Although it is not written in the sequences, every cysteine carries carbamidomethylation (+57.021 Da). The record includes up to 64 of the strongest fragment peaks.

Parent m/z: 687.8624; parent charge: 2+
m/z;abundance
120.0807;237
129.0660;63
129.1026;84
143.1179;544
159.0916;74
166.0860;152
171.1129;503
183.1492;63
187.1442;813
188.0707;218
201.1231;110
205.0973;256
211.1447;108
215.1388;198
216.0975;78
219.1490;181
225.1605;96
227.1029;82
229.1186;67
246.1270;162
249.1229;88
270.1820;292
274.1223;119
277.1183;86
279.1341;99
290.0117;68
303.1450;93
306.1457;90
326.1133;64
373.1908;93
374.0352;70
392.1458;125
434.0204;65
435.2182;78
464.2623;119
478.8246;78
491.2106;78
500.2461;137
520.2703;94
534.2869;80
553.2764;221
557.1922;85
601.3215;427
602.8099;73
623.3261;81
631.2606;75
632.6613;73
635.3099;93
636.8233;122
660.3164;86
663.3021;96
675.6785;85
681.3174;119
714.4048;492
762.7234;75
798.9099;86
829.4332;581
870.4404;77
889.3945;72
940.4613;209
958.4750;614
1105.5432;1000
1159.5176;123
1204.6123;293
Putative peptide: GIVFEDIHRAAF [99%]
Modifications: none; Formula: C64H95N17O17; Calculated monoisotopic mass: 1373.7092 Da; Bonds covered: 9 of 11; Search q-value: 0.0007; Protein: Peptidase M16 N-terminal domain-containing protein (ucr-2.3, Q9TZ33); Position in protein: 152-163; Residues the ladder does not order: G1-I2
Labelled peaks: immonium F 120.0807 | a2 143.1179 | y1 166.0860 | b2 171.1129 | int. DI-CO 201.1231 | int. DI 229.1186 | int. FE-CO 249.1229 | b3 270.1820 | int. FE 277.1183 | int. FED 392.1458 | y4 464.2623 | int. VFED 491.2106 | b9++ 534.2869 | y9++ 553.2764 | y5 601.3215 | y10++ 602.8099 | y6 714.4048 | y7 829.4332 | y8-H2O 940.4613 | y8 958.4750 | y9 1105.5432 | y10 1204.6123

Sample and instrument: Taxon: Caenorhabditis elegans. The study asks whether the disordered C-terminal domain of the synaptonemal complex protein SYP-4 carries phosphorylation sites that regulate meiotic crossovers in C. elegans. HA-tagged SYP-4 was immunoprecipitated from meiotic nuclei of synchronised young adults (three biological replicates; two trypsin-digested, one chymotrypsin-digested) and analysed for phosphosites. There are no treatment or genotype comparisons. Sample conditions: strain: syp-4::ha(ie29); gfp::cosa-1(meIs8); genotype: HA-tagged SYP-4, GFP-tagged COSA-1; material: meiotic nuclei from germline; time: young adult (48 hours after L1); medium: peptone-enriched nematode growth medium with E. coli OP50; treatment: bait: anti-HA antibody (SYP-4::HA); extract: anti-HA immunoprecipitation, in-gel digestion. The protein sample was treated with chymotrypsin for digestion.